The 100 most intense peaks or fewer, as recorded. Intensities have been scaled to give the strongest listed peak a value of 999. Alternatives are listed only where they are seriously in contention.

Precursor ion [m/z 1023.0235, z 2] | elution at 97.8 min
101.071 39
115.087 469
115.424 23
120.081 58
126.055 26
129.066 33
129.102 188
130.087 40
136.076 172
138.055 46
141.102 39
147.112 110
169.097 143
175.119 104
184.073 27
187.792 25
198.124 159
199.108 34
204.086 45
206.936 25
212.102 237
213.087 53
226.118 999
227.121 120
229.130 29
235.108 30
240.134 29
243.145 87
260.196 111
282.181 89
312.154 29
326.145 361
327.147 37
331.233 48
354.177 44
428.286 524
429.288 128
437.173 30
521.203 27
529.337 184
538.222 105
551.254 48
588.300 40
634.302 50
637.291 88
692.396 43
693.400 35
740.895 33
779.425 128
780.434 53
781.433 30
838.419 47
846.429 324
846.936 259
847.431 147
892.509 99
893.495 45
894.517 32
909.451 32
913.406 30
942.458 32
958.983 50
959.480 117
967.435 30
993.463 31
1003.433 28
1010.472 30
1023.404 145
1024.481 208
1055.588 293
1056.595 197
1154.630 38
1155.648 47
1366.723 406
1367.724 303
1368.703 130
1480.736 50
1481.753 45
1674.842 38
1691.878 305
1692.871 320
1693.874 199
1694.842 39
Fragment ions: 147.112 y1 +K, 260.196 y2 +L, 331.233 y3 +A, 428.286 y4 +P, 529.337 y5 +T, 692.396 y6 +Y, 779.425 y7 +S, 892.509 y8 +L, 1055.588 y9 +Y, 1154.630 y10 +V, 1366.723 y12 +PD, 740.895 y13^2+ +N, 1691.878 y15 +PN, 846.429 y15^2+, 958.983 y17^2+ +PQ, 129.066 b2 +GA, 226.118 b3 +P, 354.177 b4 +Q, 129.102 y1-H2O, 130.087 y1-NH3, 1674.842 y15-NH3, 101.071 a2, 198.124 a3, 141.102 int. AP-CO, 169.097 int. AP, 199.108 int. TP, 212.102 int. PN, 213.087 int. PD, 282.181 int. PAL, 312.154 int. PDV, 326.145 int. PNN, 538.222 int. PNNPD, 551.254 int. PQPNN, 588.300 int. PDVYL, 637.291 int. PNNPDV, 136.076 imm. Y, 227.121 b3 isotope, 327.147 int. PNN isotope, 429.288 y4 isotope, 693.400 y6 isotope, 780.434 y7 isotope, 781.433 y7 2nd isotope, 846.936 y15^2+ isotope, 847.431 y15^2+ 2nd isotope, 1056.595 y9 isotope, 1367.724 y12 isotope, 1692.871 y15 isotope, 1693.874 y15 2nd isotope
What it could be:
1) GAPQPNNPDVYLSYTPALK (confidence 0.99)
Modified residues: none
Theoretical neutral mass: 2044.0266 Da
Intensity explained: 77%
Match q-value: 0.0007
Protein's organism: Chlorella vulgaris
Neutral mass: 2044.032 Da

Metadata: The sample was taken from Chlorella vulgaris. Experimental condition: material: whole cells; treatment: spark discharge; extract: pellet; time: directly processed. Proteins were digested with trypsin. Fragment spectra were generated by HCD and measured on Q Exactive.